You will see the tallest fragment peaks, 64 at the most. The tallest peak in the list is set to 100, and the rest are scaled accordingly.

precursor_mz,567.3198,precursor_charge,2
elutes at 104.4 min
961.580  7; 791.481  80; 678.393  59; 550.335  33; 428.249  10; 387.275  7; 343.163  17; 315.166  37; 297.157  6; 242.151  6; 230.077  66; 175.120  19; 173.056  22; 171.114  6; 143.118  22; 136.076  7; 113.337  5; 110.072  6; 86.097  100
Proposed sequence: N(+0.98)GGILQYVLR 98%
Modifications: deamidation on N1; Formula: C51H84N14O15; Monoisotopic mass: 1132.6241 Da; Mass error: +0.9 ppm; Intensity explained: 95%; Bond coverage: 7 of 9
Assignments: 86.097: immonium L/I, 136.076: immonium Y, 143.118: int. GI-CO, 171.114: int. GI, 173.056: b2+, 175.120: y1+, 230.077: b3+, 242.151: int. LQ, 315.166: a4+, 343.163: b4+, 387.275: y3+, 550.335: y4+, 678.393: y5+, 791.481: y6+, 961.580: y8+

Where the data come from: Sample origin: Microbacterium sp. The study examines the proteome of Microbacterium sp. HG3 exposed to 10 µM uranyl nitrate compared with unexposed control cultures. Samples were taken 30 min, 4 h and 24 h after exposure, and spectra were searched against a protein database derived from the strain's complete genome. Recorded for this sample: strain: HG3. Proteolysis: trypsin. Instrument: Q Exactive HF.